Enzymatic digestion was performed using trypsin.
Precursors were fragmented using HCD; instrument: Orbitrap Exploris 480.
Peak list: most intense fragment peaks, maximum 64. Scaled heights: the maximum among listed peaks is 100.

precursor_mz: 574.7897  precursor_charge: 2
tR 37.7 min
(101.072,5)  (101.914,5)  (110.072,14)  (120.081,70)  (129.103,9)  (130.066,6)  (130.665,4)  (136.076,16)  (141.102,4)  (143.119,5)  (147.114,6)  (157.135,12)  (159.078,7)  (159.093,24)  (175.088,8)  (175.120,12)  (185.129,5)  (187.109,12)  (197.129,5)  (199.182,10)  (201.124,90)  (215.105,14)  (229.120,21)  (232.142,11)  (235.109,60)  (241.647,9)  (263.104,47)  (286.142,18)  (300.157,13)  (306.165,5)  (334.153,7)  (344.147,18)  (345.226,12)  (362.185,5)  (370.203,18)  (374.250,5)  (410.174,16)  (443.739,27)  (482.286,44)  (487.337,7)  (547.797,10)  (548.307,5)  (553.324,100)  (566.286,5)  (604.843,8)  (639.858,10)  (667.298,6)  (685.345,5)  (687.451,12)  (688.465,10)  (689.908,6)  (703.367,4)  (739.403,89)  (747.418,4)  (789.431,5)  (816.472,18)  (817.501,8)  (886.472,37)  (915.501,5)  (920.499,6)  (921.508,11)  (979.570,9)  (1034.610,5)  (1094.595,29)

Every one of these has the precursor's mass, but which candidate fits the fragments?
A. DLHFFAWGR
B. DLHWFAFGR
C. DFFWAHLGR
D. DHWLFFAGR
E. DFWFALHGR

Select C (DFFWAHLGR). Matches (b and y ions) = 3 for A, 3 for B, 13 for C, 2 for D and 9 for E.

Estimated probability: 99%
Peaks accounted for: 110.072: immonium H, 120.081: immonium F, 159.093: immonium W, 175.120: y1, 232.142: y2, 235.109: a2, 241.647: y4++, 263.104: b2, 345.226: y3, 370.203: y6++, 410.174: b3, 443.739: y7++, 482.286: y4, 553.324: y5, 667.298: b5, 739.403: y6, 886.472: y7
Likely interfering peptide: DLDVAIDYESLIARK (3+, m/z 574.31): 147.114: y1, 229.120: b2, 344.147: b3, 374.250: y3, 487.337: y4, 687.451: y6, 979.570: y8, 1094.595: y9